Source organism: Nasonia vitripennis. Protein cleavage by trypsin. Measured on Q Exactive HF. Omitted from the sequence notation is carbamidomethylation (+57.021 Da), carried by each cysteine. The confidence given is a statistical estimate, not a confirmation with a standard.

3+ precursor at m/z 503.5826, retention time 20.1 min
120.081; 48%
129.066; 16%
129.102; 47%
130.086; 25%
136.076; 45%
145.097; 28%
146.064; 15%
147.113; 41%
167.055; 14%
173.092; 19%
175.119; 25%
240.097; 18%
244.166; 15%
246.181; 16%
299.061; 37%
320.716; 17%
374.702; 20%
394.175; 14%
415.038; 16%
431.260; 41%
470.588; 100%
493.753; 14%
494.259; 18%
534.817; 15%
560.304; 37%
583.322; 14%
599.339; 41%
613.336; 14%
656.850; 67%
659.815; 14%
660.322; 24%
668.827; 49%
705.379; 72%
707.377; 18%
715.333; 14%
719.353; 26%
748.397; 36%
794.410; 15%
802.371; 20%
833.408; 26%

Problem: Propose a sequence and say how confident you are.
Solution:
1) ATQREESFEGQVK 0.99

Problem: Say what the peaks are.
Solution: 147.113 (y1+) | 246.181 (y2+) | 431.260 (y4+) | 560.304 (y5+) | 707.377 (y6+) | 794.410 (y7+) | 668.827 (y11++) | 719.353 (y12++) | 173.092 (b2+) | 715.333 (b6+) | 802.371 (b7+) | 129.102 (y1-H2O+) | 130.086 (y1-NH3+) | 145.097 (a2+) | 120.081 (immonium F)

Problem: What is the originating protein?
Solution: Tropomyosin (A0A7M7TA38), residues 402 to 414 (not unique: other genes encoding it, 19).

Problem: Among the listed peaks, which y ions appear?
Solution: y1, y2, y4, y5, y6, y7, y11 and y12.